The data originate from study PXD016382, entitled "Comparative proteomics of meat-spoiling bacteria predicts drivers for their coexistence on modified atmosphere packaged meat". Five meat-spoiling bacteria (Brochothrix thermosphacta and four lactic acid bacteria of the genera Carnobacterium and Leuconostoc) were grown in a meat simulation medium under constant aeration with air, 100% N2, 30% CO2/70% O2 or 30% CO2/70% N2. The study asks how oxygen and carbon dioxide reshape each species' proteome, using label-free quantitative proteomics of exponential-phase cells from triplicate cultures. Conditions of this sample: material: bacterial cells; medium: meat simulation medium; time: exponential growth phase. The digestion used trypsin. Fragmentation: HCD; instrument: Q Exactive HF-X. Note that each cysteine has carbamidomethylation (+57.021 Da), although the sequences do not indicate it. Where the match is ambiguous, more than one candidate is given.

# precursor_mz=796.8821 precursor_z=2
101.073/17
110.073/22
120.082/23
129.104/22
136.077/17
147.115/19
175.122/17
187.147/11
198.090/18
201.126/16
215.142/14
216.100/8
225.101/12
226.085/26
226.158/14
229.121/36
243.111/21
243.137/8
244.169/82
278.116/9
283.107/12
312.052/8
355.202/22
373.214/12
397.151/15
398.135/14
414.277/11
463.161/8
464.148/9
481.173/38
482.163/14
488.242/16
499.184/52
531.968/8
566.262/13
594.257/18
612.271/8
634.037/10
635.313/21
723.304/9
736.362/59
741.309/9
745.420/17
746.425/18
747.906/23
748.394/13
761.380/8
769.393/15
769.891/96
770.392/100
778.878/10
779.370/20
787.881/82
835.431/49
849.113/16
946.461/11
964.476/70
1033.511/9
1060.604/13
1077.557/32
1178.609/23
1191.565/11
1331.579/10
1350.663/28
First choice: QNGDTLEVTFDEPK
Probability correct: 0.90
Modifications: none
Calculated mass: 1591.7366 Da
Precursor error: +8.2 ppm
Matched intensity: 58%
Backbone bonds with an ion: 11 of 13
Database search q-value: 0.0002
Observed mass: 1591.750 Da
Order taken from the database: Q1-N2, G3-D4
Ion assignments: 787.88 precursor-H2O++, 244.17 y2, 964.48 y8, 736.36 y6, 499.18 b5-NH3, 835.43 y7, 229.12 int. EV, 1077.56 y9, 1350.66 y12, 226.09 b2-NH3, 1178.61 y10, 120.08 imm(F), 129.10 y1-H2O, 355.20 y3-H2O, 635.31 y5, 243.11 b2, 147.12 y1, 101.07 a1, 488.24 y4, 201.13 int. VT, 397.15 b4-H2O, 215.14 int. TL, 398.14 b4-NH3, 226.16 y2-H2O, 283.11 b3-NH3, 373.21 y3, 225.10 b2-H2O, 946.46 y8-H2O, 187.15 int. TL-CO, 741.31 b7-NH3, 612.27 b6-NH3, 243.14 int. LE